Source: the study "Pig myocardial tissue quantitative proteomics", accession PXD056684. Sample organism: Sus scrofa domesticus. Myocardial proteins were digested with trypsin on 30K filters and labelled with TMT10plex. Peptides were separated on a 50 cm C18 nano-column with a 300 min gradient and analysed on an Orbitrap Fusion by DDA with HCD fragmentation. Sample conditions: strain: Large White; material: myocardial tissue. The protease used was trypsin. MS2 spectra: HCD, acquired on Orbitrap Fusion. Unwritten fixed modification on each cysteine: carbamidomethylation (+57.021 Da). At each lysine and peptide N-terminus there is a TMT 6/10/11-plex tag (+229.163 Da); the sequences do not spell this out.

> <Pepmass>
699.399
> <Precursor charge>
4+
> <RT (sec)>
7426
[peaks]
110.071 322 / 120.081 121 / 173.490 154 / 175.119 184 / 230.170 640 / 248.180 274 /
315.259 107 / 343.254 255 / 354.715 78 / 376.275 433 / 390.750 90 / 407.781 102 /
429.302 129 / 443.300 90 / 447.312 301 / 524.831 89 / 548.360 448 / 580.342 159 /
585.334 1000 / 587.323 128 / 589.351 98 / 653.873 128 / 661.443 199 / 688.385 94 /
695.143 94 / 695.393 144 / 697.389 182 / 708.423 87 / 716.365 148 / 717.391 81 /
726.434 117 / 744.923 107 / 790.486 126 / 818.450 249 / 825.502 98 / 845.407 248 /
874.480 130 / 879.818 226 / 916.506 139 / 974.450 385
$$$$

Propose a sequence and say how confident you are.
#1 LKNAYEESLEHLETFKR, probability 0.99

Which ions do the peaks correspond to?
[(110.071, "imm H"), (120.081, "imm F"), (175.119, "y(1)"), (230.170, "whole tag"), (315.259, "a(1)"), (343.254, "b(1)"), (390.750, "y(4)²⁺"), (407.781, "b(3)²⁺"), (443.300, "b(4)²⁺"), (524.831, "b(5)²⁺"), (580.342, "y(7)²⁺"), (589.351, "b(6)²⁺"), (653.873, "b(7)²⁺"), (688.385, "b(8)-H2O²⁺"), (695.143, "prec-NH3⁴⁺"), (695.393, "prec-NH3⁴⁺ M+1"), (697.389, "b(8)²⁺"), (744.923, "y(10)²⁺"), (818.450, "b(10)²⁺")]